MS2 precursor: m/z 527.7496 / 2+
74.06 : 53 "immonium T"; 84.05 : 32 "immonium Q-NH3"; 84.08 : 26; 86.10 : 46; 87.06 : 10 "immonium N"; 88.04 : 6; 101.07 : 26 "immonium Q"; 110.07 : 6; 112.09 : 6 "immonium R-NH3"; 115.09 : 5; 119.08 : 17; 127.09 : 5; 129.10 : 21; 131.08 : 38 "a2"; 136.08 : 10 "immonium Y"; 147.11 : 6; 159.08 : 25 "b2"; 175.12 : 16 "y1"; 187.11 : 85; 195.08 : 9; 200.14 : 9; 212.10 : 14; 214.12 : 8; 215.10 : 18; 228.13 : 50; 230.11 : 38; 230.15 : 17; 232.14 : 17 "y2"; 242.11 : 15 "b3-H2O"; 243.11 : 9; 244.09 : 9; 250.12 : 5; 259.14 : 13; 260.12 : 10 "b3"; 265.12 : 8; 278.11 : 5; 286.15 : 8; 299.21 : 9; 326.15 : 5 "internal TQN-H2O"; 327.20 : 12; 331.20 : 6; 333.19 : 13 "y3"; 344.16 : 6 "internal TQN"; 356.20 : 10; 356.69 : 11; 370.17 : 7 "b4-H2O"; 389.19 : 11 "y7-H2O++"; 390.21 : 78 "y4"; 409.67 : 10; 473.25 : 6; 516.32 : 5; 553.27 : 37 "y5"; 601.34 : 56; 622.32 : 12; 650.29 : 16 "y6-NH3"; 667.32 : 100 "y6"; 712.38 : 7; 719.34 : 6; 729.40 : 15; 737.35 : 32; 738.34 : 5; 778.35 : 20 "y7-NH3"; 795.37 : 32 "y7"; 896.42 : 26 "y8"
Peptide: SATQNYGTGR
Confidence in the match: 0.99
Lower-ranked matches: none in contention
PTMs: none
Molecular formula: C42H67N15O17
Theoretical neutral mass: 1053.4839 Da
Precursor mass error: +0.7 ppm
Matched intensity: 49%
Cleavages seen: 8 of 9
Observed mass: 1053.485 Da

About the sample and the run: Digestion was done with trypsin. Fragmentation: HCD; instrument: Q Exactive HF.